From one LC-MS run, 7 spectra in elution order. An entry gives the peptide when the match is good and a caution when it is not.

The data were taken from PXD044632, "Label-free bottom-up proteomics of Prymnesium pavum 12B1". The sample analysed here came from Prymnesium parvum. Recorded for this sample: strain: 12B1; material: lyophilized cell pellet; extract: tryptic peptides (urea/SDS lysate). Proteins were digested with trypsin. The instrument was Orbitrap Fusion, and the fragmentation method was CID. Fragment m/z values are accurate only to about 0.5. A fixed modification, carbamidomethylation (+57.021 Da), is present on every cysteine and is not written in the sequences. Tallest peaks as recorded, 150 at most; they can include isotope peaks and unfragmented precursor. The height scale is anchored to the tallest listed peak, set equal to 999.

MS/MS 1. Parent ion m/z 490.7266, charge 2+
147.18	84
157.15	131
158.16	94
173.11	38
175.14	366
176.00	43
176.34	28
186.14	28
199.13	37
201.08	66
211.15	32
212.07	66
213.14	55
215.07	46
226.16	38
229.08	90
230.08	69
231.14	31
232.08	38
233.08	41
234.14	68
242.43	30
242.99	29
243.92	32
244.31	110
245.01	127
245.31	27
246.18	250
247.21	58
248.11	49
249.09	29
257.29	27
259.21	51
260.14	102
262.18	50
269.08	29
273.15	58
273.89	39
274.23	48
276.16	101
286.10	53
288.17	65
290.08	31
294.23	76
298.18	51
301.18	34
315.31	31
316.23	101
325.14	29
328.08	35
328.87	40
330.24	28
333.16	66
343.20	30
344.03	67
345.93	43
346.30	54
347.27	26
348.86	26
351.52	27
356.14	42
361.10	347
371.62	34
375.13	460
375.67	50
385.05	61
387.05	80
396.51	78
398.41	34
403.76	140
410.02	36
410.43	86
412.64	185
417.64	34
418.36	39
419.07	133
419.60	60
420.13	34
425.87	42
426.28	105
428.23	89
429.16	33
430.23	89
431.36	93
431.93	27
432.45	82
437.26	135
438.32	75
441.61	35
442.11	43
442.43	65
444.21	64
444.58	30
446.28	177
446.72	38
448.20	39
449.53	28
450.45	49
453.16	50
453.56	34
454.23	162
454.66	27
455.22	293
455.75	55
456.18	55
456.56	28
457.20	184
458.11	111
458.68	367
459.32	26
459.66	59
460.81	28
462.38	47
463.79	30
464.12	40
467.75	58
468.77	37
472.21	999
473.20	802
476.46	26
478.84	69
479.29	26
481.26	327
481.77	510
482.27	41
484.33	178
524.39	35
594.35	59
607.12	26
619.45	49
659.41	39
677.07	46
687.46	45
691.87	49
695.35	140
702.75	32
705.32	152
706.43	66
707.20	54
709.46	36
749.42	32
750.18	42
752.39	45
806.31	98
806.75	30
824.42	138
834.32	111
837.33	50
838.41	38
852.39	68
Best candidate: GVETHYM(+15.99)K
Chance of being right: 99%
Lower-ranked matches: n/a
Calculated monoisotopic mass: 979.4433 Da; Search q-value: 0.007; Protein match: Chlorophyll a-b binding protein, chloroplastic (AB1Y20_001867, A0AB34J772)
Annotated peaks:
ion	m/z
parent-H2O^2	481.77
y6^2	412.64
y3	457.20
y5	695.35
y6	824.42
b2	157.15
b7	834.32
y2-H2O	276.16
y1	147.18
y2	294.23

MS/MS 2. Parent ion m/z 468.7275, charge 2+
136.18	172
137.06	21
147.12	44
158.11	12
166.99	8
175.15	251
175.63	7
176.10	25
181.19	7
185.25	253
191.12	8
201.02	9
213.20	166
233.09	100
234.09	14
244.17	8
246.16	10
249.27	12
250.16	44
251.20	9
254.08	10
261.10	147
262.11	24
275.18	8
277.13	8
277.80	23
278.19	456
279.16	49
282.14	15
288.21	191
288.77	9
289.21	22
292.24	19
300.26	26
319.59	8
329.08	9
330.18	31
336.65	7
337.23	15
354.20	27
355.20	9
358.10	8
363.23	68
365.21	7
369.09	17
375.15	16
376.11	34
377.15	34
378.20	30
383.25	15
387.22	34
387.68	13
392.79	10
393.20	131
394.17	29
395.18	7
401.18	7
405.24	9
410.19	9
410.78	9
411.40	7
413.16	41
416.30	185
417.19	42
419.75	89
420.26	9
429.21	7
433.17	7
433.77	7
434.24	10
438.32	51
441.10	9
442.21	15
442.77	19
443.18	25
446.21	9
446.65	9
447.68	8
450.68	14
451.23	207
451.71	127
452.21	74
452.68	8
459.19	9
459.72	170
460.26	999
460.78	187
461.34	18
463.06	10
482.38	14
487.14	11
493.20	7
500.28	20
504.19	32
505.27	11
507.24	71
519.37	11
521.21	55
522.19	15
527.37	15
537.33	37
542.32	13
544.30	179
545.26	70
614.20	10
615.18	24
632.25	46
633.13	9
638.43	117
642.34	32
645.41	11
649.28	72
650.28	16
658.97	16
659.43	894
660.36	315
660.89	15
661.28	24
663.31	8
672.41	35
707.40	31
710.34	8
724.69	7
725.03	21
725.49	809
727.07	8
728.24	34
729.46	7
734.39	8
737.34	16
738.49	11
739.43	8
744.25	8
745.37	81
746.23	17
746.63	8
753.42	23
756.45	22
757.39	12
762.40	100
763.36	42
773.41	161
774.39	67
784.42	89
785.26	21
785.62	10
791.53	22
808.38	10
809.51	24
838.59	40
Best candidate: YNDQQIR
Chance of being right: 99%
Lower-ranked matches: n/a
Calculated monoisotopic mass: 935.4461 Da; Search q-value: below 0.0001; Protein match: Ribosomal protein (AB1Y20_022200, A0AB34JFN0)
Annotated peaks:
ion	m/z
y5	659.43
b2	278.19
y5 M+1	660.36
y1	175.15
y2	288.21
y3	416.30
y4	544.30
parent-H2O^2	459.72
y6	773.41
b2-NH3	261.10
b3	393.20
b6	762.40
b6-NH3	745.37
b5	649.28
y4 M+1	545.26
y6 M+1	774.39
b4	521.21
b5-NH3	632.25
a2	250.16
b6 M+1	763.36
y3 M+1	417.19
b3-NH3	376.11
b4-NH3	504.19
y5-NH3	642.34
b3 M+1	394.17
y6-NH3	756.45
b6-NH3 M+1	746.23
b5 M+1	650.28
b4 M+1	522.19
y6-NH3 M+1	757.39
b4-NH3 M+1	505.27
b5-NH3 M+1	633.13

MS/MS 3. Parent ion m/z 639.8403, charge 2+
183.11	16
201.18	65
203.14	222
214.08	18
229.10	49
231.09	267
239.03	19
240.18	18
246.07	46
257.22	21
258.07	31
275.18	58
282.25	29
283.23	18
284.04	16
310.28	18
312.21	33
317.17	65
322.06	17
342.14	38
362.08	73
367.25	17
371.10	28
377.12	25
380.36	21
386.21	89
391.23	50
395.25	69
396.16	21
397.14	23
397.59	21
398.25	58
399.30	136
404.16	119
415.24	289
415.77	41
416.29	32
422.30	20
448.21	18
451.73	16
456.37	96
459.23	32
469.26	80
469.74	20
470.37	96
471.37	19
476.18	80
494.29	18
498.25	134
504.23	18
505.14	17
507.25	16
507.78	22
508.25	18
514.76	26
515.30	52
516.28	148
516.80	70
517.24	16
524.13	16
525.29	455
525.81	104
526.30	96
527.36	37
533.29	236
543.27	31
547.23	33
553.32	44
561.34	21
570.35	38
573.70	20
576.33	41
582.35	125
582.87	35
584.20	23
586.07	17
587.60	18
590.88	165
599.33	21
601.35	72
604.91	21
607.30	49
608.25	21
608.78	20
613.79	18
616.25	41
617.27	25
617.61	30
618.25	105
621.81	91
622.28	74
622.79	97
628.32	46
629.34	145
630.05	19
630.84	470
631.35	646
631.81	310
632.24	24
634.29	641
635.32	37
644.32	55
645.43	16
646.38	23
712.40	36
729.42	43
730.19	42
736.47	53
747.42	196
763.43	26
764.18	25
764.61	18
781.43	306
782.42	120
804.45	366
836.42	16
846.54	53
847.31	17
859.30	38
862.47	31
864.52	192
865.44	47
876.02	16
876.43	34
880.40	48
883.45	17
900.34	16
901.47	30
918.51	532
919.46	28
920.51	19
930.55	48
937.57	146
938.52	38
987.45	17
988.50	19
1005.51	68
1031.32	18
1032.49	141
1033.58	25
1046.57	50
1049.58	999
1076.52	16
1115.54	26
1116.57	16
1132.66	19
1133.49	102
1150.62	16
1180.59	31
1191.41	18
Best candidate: DLLGVHTQPNGK
Chance of being right: 99%
Lower-ranked matches: n/a
Calculated monoisotopic mass: 1277.6728 Da; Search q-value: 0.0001; Protein match: Ferredoxin--nitrite reductase, chloroplastic (AB1Y20_004709, A0AB34IXA9)
Annotated peaks:
ion	m/z
parent-H2O^2	630.84
y5-H2O	525.29
y7	781.43
y4	415.24
b8	864.52
y9	937.57
b4	399.30
b5	498.25
y11^2	582.35
y7 M+1	782.42
y10^2	525.81
a5	470.37
y9^2	469.26
a2	201.18
y4-NH3	398.25
y6	644.32
b8-H2O	846.54
b7	736.47
b2	229.10
b8 M+1	865.44
y9 M+1	938.52
y8-H2O	862.47
y5	543.27
y7-H2O	763.43
b11-NH3	1115.54
y6 M+1	645.43
b11-NH3 M+1	1116.57

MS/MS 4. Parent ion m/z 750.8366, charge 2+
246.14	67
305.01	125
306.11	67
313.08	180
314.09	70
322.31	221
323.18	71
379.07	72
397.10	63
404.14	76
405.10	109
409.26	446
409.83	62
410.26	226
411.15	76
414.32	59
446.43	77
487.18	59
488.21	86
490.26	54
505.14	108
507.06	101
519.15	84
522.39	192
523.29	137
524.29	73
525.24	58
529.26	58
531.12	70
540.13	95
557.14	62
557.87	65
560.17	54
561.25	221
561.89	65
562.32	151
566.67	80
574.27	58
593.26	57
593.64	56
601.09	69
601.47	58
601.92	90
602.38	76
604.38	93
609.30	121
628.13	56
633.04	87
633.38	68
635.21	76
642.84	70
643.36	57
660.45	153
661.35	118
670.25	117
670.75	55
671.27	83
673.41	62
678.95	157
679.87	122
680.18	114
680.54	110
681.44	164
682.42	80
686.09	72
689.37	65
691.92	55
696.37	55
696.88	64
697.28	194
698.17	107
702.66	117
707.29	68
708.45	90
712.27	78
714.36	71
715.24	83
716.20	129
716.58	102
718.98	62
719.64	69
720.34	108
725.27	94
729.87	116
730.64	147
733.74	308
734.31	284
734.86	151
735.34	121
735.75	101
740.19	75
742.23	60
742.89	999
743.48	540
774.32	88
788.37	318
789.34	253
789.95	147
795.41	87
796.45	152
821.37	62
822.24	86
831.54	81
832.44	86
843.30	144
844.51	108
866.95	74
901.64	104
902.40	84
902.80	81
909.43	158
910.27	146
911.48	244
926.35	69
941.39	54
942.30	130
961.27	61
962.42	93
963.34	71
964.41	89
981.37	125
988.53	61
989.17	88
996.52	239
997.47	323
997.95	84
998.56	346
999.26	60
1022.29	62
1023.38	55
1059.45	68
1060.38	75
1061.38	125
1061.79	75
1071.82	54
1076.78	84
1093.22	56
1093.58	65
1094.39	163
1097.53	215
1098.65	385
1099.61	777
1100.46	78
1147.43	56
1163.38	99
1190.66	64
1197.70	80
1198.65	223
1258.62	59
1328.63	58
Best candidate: SGCVTSNDGTLSFR
Chance of being right: 90%
Lower-ranked matches: n/a
Calculated monoisotopic mass: 1499.6675 Da; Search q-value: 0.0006; Protein match: Uncharacterized protein (AB1Y20_008262, A0AB34K050)
Annotated peaks:
ion	m/z
y3	409.26
y9	996.52
y2	322.31
y10	1097.53
y4	522.39
y8	909.43
y12^2	678.95
b3	305.01
y6	680.54
b5	505.14
b10-NH3	962.42
y7	795.41
b4	404.14
b10-NH3 M+1	963.34
b7-NH3	689.37
b8	821.37
b5-H2O	487.18
b6-H2O	574.27

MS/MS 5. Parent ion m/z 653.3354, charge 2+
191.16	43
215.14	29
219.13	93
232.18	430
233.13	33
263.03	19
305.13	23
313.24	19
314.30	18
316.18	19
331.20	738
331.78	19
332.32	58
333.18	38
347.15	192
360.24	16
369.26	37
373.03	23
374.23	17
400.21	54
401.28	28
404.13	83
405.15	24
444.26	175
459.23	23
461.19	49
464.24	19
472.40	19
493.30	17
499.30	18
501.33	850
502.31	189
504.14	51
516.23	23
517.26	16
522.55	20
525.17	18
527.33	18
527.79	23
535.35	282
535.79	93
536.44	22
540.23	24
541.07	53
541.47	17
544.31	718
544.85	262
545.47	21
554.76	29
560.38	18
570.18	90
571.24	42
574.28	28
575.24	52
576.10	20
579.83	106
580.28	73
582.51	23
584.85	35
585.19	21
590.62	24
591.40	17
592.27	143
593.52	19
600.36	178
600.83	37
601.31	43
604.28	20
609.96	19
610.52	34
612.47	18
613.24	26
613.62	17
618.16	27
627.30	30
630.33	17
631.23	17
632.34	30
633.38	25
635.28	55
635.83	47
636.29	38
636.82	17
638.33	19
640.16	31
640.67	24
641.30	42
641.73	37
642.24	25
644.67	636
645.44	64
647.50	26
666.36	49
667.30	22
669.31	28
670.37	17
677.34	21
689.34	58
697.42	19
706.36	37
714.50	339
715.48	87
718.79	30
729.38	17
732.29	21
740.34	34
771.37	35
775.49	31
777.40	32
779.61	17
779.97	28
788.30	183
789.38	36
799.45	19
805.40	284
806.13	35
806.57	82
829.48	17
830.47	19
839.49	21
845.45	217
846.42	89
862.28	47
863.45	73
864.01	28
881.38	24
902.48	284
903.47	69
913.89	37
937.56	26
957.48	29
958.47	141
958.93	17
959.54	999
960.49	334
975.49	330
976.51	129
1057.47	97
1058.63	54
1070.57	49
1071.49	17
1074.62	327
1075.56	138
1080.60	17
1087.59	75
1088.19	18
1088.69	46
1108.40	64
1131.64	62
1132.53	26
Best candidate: FAQGGMNVGIVGR
Chance of being right: 99%
Lower-ranked matches: n/a
Calculated monoisotopic mass: 1304.6659 Da; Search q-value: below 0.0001; Protein match: Uncharacterized protein (AB1Y20_021467, A0AB34JK76)
Annotated peaks:
ion	m/z
y10	959.54
y5	501.33
y3	331.20
y11^2	544.31
parent-H2O^2	644.67
y2	232.18
y7	714.50
y10 M+1	960.49
b10	975.49
b11	1074.62
b8	805.40
y9	902.48
y8	845.45
b3	347.15
y5 M+1	502.31
b8-NH3	788.30
y6	600.36
y4	444.26
b6	592.27
b10-NH3	958.47
b11 M+1	1075.56
b10 M+1	976.51
y12^2	579.83
b11-NH3	1057.47
b2	219.13
y8 M+1	846.42
y7 M+1	715.48
b4	404.13
y11	1087.59
y9 M+1	903.47
b12	1131.64
b7-NH3	689.34
b11-NH3 M+1	1058.63
b6-NH3	575.24
b5	461.19
y11-NH3	1070.57
a2	191.16
b7	706.36
b8-NH3 M+1	789.38
y2-NH3	215.14
b10-H2O	957.48
b6-H2O	574.28
b12 M+1	1132.53
b4 M+1	405.15
b6-NH3 M+1	576.10
y11-NH3 M+1	1071.49

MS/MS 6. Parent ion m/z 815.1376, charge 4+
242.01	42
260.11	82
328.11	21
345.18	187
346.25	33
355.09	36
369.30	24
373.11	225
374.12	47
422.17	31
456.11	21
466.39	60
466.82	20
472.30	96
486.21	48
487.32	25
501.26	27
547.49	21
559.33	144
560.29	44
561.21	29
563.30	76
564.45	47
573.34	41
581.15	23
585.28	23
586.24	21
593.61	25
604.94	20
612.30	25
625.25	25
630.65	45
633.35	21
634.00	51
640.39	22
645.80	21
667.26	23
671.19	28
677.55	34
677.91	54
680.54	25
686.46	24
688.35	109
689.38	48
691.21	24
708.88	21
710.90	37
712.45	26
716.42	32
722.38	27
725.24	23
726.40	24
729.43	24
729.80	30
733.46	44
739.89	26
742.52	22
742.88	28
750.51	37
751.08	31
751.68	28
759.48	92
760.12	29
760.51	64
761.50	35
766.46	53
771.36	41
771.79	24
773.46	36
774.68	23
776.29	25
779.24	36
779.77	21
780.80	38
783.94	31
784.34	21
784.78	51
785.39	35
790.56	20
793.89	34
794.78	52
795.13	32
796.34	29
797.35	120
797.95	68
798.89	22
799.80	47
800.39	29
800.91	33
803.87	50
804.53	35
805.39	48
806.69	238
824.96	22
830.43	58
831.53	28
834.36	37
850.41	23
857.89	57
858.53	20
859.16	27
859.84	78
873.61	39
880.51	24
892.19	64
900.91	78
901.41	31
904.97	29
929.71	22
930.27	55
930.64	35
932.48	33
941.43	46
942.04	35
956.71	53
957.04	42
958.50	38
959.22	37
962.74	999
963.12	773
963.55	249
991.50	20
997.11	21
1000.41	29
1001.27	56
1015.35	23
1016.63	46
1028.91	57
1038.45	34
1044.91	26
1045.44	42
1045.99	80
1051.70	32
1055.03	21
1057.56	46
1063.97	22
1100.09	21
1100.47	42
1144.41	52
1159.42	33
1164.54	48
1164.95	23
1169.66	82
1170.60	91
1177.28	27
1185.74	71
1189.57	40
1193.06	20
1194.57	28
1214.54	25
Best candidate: GSDLPDGSAIDSLHAGCAGHAVPELAAESPVTR
Chance of being right: 90%
Lower-ranked matches: n/a
Calculated monoisotopic mass: 3256.5419 Da; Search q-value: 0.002; Protein match: Carbonic anhydrase (AB1Y20_018854, A0AB34JPN4)
Annotated peaks:
ion	m/z
y29^3	962.74
b4	373.11
a4 or y6^2	345.18
y5	559.33
y6	688.35
y4	472.30
y7	759.48
b3	260.11
y11	1169.66
y8	830.43
y6 M+1	689.38
b4 M+1	374.12
y5 M+1	560.29
b9	800.39
y8 M+1	831.53

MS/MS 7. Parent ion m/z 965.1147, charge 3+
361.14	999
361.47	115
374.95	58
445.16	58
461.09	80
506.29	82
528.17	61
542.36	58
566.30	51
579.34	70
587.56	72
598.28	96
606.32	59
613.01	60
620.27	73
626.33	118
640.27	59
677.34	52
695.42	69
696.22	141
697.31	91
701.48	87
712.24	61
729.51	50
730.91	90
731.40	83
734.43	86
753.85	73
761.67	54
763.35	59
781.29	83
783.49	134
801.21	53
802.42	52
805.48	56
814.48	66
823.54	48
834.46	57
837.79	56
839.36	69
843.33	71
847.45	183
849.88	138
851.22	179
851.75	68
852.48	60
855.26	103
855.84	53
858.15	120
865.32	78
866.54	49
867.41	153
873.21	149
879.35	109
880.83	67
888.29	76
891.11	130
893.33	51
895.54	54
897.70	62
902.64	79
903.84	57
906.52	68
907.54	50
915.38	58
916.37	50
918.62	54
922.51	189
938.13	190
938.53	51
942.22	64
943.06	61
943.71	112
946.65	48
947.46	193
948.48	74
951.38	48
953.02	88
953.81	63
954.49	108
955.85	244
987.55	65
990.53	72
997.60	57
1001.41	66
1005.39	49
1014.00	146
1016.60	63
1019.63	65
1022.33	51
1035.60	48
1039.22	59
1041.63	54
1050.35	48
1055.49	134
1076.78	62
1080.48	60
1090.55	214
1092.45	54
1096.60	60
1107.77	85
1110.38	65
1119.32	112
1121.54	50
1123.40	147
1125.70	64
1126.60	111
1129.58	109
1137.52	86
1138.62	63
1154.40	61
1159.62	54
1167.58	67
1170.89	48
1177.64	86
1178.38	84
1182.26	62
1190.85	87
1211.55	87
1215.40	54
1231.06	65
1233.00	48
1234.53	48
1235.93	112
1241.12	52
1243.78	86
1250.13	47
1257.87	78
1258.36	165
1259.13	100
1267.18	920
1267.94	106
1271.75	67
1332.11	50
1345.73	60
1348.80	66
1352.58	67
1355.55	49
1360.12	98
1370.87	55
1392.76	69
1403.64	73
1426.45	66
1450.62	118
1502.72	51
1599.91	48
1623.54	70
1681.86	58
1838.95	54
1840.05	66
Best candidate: (-17.03)-QGLM(+15.99)TTVHATTASQLTVDGSM(+15.99)KGSDWR
Chance of being right: 80%
Lower-ranked matches: (-17.03)-QGLMTTVH(+15.99)ATTASQLTVDGSM(+15.99)KGSDWR (10%)
Too few site-determining ions to place the modification firmly.
Annotated peaks (top candidate):
ion	m/z
y2	361.14
b25^2	1267.18
b19-H2O^2	947.46
b8	867.41
y19^2	1014.00
y13-NH3	1450.62
b26^2	1360.12
b12	1211.55
y13^2	734.43
b22^2 or y10-NH3	1137.52
y6-NH3	731.40
y5	620.27
y10	1154.40
b9	938.53